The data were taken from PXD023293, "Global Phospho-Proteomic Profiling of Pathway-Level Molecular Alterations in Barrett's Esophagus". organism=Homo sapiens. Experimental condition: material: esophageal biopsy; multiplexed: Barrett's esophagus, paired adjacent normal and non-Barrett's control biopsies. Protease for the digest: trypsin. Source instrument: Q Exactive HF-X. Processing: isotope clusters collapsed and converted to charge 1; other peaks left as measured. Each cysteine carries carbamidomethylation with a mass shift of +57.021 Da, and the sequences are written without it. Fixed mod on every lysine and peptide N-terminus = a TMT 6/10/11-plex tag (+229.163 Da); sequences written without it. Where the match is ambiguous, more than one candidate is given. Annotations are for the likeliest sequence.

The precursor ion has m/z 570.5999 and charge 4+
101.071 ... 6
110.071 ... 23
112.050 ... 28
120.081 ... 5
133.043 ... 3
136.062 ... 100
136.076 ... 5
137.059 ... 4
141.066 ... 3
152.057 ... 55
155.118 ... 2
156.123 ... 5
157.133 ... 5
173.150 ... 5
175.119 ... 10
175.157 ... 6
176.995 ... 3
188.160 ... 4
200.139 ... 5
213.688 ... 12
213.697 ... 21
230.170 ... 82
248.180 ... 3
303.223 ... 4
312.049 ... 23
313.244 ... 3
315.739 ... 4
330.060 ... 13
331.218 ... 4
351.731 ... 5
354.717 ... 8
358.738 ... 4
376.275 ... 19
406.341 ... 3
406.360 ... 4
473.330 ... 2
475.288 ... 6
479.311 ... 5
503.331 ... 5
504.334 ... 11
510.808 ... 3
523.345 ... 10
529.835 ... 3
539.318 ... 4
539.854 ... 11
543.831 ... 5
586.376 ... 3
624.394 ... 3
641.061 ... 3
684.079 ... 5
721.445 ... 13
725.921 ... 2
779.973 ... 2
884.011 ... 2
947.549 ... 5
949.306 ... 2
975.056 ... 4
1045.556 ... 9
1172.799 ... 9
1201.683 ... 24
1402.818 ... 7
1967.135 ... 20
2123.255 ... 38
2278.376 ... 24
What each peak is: 101.07 imm Q, 120.08 imm F, 230.17 whole tag, 331.22 a1, 358.74 b2(2+), 376.28 y1, 479.31 b4(2+), 523.35 y2, 539.85 y5(2+), 543.83 b5(2+), 624.39 y3, 641.06 y10(3+), 721.45 y4, 725.92 y8(2+), 779.97 b7(2+), 1201.68 b6
Proposed sequence: EKLQEDKPTFK
Reliability: firm, 99%
Molecular formula: C93[13C]16H179N19[15N]4O28
Theoretical neutral mass: 2278.3708 Da
Cleavages seen: 10 of 10
Protein: Caldesmon (CALD1, Q05682)
Location: 449-459
Precursor neutral mass: 2278.370 Da
Order taken from the database: none